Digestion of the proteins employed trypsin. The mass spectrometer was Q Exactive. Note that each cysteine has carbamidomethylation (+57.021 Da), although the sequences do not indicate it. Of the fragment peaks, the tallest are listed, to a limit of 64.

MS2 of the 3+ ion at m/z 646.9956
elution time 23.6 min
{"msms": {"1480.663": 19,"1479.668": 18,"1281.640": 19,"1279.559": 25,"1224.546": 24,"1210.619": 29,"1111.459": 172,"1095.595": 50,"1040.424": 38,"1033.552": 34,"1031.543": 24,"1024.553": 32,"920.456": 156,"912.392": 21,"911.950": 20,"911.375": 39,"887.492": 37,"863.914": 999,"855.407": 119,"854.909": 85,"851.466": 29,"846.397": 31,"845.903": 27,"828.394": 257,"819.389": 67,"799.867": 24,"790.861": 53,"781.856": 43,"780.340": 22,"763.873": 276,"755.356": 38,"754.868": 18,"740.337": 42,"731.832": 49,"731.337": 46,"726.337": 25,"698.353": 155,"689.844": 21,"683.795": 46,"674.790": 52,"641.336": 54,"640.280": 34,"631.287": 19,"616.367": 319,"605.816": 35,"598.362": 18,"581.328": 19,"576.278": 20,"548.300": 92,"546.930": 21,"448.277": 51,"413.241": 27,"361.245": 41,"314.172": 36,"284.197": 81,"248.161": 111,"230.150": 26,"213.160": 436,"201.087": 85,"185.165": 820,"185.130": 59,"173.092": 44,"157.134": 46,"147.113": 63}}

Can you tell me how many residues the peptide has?
It contains 18 residues.

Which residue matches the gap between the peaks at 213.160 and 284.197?
The gap is 71.037, which matches alanine (A), residue mass 71.037.

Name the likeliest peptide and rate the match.
VLAEMNADAHRDPASLTK (confidence 99%)

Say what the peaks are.
147.113 y1
248.161 y2
361.245 y3
448.277 y4
616.367 y6
887.492 y8
1024.553 y9
1095.595 y10
548.300 y10(2+)
1210.619 y11
605.816 y11(2+)
641.336 y12(2+)
698.353 y13(2+)
763.873 y14(2+)
828.394 y15(2+)
863.914 y16(2+)
576.278 y16(3+)
920.456 y17(2+)
213.160 b2
284.197 b3
413.241 b4
230.150 y2-18
598.362 y6-18
689.844 y13-17(2+)
754.868 y14-18(2+)
755.356 y14-17(2+)
819.389 y15-18(2+)
854.909 y16-18(2+)
855.407 y16-17(2+)
911.950 y17-17(2+)
185.165 a2
157.134 LA-28 internal
173.092 AE-28 internal
185.130 LA internal
201.087 AE internal
314.172 LAE internal